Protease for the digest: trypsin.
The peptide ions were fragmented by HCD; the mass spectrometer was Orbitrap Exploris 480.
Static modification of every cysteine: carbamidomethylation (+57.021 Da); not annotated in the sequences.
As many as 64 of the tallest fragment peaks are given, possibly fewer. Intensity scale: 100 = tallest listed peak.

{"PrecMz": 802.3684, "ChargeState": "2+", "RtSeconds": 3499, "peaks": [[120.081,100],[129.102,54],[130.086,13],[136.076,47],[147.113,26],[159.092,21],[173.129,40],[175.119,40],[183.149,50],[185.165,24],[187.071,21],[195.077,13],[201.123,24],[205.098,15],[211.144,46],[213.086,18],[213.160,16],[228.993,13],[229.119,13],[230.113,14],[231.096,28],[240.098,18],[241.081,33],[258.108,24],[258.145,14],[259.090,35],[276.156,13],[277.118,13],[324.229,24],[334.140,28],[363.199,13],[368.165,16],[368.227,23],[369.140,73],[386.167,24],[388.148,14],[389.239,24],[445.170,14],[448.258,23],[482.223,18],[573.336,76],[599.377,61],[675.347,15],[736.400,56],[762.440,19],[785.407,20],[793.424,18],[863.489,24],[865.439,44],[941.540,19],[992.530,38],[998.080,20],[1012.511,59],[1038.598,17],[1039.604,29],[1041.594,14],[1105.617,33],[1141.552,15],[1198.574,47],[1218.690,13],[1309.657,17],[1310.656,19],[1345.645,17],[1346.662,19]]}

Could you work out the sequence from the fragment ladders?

From precursor m/z 802.3684 and charge 2+, the neutral mass comes to 1602.722 Da.

y ions read from the C-terminal end; the starting point is water plus a proton (19.018):
y1 175.119: +156.101 = R
y3 363.199: +188.080 = a gap that could be G + M, or S + T
y5 573.336: +210.137 = a gap that could be L/I + P
y6 736.400: +163.064 = Y
y7 865.439: +129.039 = E
y8 1012.511: +147.072 = F
y9 1141.552: +129.041 = E
y10 1198.574: +57.022 = G
y11 1345.645: +147.071 = F
What remains between the final y ion and the whole peptide (MH+)? 258.08 = maybe E + E

Sequence with mass gaps: (258.08 Da)FGEFEY(210.137 Da)(188.080 Da)R.

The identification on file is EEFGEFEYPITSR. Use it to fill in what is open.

258.08: EE, 258.085 by calculation
210.137: PI, 210.137 by calculation
188.080: TS, 188.080 by calculation
Its calculated mass is 1602.720 Da, and the precursor gives 1602.722.

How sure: 99%
Fragment assignments:
ion	m/z
F immonium	120.08
Y immonium	136.08
y1	175.12
a2	231.10
b2-H2O	241.08
b2	259.09
int(EFG)	334.14
y3	363.20
b3-H2O	388.15
b4-H2O	445.17
y5	573.34
y6	736.40
y7	865.44
y8	1012.51
y9	1141.55
y10	1198.57
y11	1345.65